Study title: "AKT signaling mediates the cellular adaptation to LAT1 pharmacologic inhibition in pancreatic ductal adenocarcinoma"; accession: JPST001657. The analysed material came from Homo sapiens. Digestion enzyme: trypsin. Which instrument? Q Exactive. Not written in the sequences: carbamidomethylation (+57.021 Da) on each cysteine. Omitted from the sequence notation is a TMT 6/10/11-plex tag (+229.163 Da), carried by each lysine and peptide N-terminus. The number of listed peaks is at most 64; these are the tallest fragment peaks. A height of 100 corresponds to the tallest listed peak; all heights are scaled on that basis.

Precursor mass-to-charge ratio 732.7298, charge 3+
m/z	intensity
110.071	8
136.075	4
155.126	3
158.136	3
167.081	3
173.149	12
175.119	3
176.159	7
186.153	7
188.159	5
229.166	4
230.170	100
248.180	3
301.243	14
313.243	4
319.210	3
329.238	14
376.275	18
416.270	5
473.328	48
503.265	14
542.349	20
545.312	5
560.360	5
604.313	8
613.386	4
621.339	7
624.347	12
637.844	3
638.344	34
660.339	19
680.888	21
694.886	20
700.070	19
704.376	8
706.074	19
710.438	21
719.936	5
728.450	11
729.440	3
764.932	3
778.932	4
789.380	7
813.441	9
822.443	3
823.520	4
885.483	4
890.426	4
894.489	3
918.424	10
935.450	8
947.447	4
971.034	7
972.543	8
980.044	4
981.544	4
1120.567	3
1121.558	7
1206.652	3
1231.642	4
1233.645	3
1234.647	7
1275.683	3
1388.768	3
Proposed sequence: VSEDEEKLPAS[Phospho]PK (confidence 0.99)
Calculated mass: 2195.1695 Da | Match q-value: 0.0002 | Protein match: [F-actin]-monooxygenase MICAL3 (MICAL3, Q7RTP6) | Location: 1133-1145 | Organism: Homo sapiens | Residues the ladder does not order: P9-A10
Assignments: y1 +K (376.275); y2 +P (473.328); b1 +V (329.238); b2 +S (416.270); b3 +E (545.312); b4 +D (660.339); b5 +E (789.380); b6 +E (918.424); b7 +K (1275.683); b7²⁺ (638.344); b8 +L (1388.768); b8²⁺ (694.886); b10²⁺ +PA (778.932); y3-H3PO4 (542.349); y4-H3PO4 (613.386); y5-H3PO4 (710.438); y6-H3PO4 (823.520); y9-H3PO4²⁺ (719.936); y12-H3PO4²⁺ (885.483); b11-H3PO4²⁺ (813.441); a1 (301.243); a6 (890.426); p-H3PO4³⁺ (700.070); cleaved tag (230.170)